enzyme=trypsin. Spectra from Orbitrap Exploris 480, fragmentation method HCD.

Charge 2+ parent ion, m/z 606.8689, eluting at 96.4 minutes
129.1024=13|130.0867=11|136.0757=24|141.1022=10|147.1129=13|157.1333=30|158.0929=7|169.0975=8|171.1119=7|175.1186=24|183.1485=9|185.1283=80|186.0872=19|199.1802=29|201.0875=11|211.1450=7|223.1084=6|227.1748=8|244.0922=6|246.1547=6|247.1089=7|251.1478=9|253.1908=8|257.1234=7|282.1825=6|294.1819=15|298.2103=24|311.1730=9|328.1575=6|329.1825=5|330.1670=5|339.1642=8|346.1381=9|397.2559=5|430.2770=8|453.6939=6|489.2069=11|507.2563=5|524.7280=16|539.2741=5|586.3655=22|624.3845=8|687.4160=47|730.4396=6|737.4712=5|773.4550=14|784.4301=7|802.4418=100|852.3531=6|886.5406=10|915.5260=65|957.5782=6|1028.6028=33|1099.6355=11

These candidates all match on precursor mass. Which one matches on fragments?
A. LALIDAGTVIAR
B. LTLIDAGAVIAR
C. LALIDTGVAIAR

Answer C: LALIDTGVAIAR. Matching b and y ions: 9 for A, 4 for B and 11 for C.

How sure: 0.99
Interpreted peaks:
- a2+, 157.1333
- y1-NH3+, 158.0929
- int(VA), 171.1119
- y1+, 175.1186
- b2+, 185.1283
- int(LI-CO), 199.1802
- int(LI), 227.1748
- y2+, 246.1547
- b3+, 298.2103
- int(TGVA), 329.1825
- int(IDT), 330.1670
- y4+, 430.2770
- y6+, 586.3655
- y7+, 687.4160
- y8-H2O+, 784.4301
- y8+, 802.4418
- y9+, 915.5260
- y10+, 1028.6028
- y11+, 1099.6355